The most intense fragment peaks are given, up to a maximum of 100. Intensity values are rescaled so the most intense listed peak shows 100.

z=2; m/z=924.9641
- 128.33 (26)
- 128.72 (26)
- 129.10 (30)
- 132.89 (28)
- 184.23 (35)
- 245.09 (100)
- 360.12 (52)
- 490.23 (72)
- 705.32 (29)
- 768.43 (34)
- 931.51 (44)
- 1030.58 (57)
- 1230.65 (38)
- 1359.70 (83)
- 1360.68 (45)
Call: LLGAYLHYVAEEPM[Oxidation]NI
Chance of being right: 90%
Formula: C85H129N19O25S | Monoisotopic mass: 1847.9128 Da | Share of listed intensity explained: 61% | Backbone bonds with an ion: 5 of 15 | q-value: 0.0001 | Taxon: Aspergillus brasiliensis
Peak annotations:
245.09 → internal PM[Oxidation]
1359.70 → b(12)
490.23 → y(4)
1030.58 → b(9)
931.51 → b(8)
1230.65 → b(11)
768.43 → b(7)

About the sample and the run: Species: Aspergillus brasiliensis CBS 101740. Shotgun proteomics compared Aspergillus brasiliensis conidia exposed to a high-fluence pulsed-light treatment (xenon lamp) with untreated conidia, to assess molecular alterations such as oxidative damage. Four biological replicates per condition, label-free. Experimental condition: strain: CBS 101740; material: conidia; treatment: pulsed light; dose: 1.24 J/cm2. The protease used was trypsin. The instrument in this experiment was Q Exactive HF.